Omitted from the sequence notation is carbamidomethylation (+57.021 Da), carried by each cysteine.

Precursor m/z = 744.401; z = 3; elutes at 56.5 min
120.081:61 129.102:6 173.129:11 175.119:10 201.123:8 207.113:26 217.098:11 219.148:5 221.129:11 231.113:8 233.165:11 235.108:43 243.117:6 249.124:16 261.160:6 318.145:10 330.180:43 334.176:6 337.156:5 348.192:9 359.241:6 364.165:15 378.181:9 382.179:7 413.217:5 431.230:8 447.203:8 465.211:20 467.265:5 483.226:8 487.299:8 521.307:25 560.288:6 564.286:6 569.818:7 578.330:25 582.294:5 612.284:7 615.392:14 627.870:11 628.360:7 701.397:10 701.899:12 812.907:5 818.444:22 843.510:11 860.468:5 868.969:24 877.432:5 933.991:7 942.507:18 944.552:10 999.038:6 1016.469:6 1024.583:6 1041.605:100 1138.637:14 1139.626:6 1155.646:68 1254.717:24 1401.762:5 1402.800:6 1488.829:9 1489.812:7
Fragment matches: 120.081 = Imm-F; 173.129 = int SI-CO; 175.119 = y1; 201.123 = int SI; 207.113 = a2; 217.098 = b2-H2O; 221.129 = int FT-CO; 231.113 = int FT-H2O; 233.165 = int IF-CO; 235.108 = b2; 249.124 = int FT; 261.160 = int IF; 330.180 = b3-H2O; 334.176 = int SFV; 348.192 = b3; 359.241 = y3; 364.165 = int FSF-H2O; 382.179 = int FSF; 483.226 = int FTFS; 487.299 = y4; 521.307 = y9++; 569.818 = y10-NH3++; 578.330 = y10++; 615.392 = y5; 627.870 = y11++; 701.397 = y12++; 701.899 = y12++ M+1; 818.444 = y14++; 843.510 = y7; 860.468 = y15-NH3++; 868.969 = y15++; 933.991 = y16-NH3++; 942.507 = y16++; 944.552 = y8; 999.038 = y17++; 1024.583 = y9-NH3; 1041.605 = y9; 1155.646 = y10; 1254.717 = y11; 1488.829 = y13
Assignment: FSIFTFSFVNPTVEKQALR
Confidence: 0.99
Alternative assignments: none
Modified residues: none | Monoisotopic mass: 2230.1786 Da | Residues the ladder does not order: F1-S2, V13-E14, A17-L18

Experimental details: Experimental condition: run type: standard. Dissociation method: HCD. Source: synthetic peptides.